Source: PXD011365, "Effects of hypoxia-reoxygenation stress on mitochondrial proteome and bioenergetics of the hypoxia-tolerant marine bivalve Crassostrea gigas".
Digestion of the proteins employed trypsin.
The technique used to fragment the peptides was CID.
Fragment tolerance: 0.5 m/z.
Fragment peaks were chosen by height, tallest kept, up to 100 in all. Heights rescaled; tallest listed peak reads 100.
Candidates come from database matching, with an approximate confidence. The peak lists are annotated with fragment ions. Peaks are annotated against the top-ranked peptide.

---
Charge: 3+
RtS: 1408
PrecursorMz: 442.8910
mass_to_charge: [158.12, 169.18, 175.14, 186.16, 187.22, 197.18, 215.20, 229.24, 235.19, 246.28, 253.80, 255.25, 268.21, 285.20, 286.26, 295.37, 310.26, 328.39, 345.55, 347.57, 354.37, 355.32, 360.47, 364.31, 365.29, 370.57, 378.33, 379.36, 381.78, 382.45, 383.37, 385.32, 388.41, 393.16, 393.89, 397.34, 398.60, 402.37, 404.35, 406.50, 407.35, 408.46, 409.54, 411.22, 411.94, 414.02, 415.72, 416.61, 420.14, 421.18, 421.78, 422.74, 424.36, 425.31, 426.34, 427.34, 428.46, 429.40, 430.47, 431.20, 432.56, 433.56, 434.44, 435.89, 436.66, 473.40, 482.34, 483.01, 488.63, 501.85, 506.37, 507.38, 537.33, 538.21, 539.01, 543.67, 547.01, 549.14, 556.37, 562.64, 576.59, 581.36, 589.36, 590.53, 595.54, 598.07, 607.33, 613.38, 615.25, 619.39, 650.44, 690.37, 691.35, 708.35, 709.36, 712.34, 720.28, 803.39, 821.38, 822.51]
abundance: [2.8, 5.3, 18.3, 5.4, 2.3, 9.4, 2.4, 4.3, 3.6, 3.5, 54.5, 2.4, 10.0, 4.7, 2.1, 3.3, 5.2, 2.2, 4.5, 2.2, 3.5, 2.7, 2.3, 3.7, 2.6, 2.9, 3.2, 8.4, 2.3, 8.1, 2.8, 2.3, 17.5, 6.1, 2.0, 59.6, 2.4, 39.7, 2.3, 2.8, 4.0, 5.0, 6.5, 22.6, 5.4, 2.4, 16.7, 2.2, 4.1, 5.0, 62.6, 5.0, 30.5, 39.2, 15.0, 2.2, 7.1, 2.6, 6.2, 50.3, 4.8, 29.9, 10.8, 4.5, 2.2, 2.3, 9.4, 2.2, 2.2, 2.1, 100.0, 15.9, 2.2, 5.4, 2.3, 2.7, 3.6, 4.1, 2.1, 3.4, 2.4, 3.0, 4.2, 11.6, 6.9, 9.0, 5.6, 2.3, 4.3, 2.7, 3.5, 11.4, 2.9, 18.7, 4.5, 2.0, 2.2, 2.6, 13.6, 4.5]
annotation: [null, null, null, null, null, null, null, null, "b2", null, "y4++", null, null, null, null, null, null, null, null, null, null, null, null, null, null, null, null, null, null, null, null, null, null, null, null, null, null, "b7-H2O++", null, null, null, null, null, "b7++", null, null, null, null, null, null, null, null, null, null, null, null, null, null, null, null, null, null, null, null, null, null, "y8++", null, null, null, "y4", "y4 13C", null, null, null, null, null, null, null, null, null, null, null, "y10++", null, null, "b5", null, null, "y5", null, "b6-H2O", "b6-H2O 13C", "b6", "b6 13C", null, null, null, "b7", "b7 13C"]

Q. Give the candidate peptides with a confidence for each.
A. M[Oxidation]SEDKTIPVYK, 0.99

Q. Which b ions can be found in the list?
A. b2, b5, b6 and b7.

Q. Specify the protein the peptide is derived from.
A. Sushi, von Willebrand factor type A, EGF and pentraxin domain-containing protein 1 (A0A8W8JQB4), residues 117 to 127 (not unique: other genes encoding it, 2).